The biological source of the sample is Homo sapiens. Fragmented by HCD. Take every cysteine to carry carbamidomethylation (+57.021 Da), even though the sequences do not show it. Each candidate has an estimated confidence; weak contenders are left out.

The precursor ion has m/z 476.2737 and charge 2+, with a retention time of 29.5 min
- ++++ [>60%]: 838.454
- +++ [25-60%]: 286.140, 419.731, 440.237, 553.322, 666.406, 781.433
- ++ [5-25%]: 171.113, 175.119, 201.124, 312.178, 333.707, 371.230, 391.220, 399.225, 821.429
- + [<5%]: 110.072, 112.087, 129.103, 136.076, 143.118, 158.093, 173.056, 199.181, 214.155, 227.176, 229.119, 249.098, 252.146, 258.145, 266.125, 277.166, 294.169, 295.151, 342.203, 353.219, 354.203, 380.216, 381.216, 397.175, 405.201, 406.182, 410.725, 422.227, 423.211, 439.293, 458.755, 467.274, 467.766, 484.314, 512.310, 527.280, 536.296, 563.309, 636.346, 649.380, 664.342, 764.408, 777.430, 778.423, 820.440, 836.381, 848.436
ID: IGDLLQHR (secure, 99%)
Elemental formula: C41H70N14O12
Theoretical neutral mass: 950.5298 Da
Protein: Transcription factor IIIB 50 kDa subunit (BRF2, Q9HAW0)
Taxon: Homo sapiens
Precursor neutral mass: 950.533 Da
Residues the ladder does not order: none
Fragment ions:
- y1, 175.119
- y2, 312.178
- y3, 440.237
- y4, 553.322
- y4 2+, 277.166
- y5, 666.406
- y5 2+, 333.707
- y6, 781.433
- y6 2+, 391.220
- y7, 838.454
- y7 2+, 419.731
- b2, 171.113
- b3, 286.140
- b4, 399.225
- b5, 512.310
- b7, 777.430
- y1-NH3, 158.093
- y2-H2O, 294.169
- y2-NH3, 295.151
- y3-H2O, 422.227
- y3-NH3, 423.211
- y4-NH3, 536.296
- y5-NH3, 649.380
- y6-NH3, 764.408
- y7-H2O, 820.440
- y7-NH3, 821.429
- y7-H2O 2+, 410.725
- b4-H2O, 381.216
- b7-H2O 2+, 380.216
- a2, 143.118
- a3, 258.145
- a4, 371.230
- a5, 484.314
- internal GD, 173.056
- internal LL-CO, 199.181
- internal DL-CO, 201.124
- internal LL, 227.176
- internal DL, 229.119
- internal QH, 266.125
- internal DLL, 342.203
- H immonium, 110.072
- R-NH3 immonium, 112.087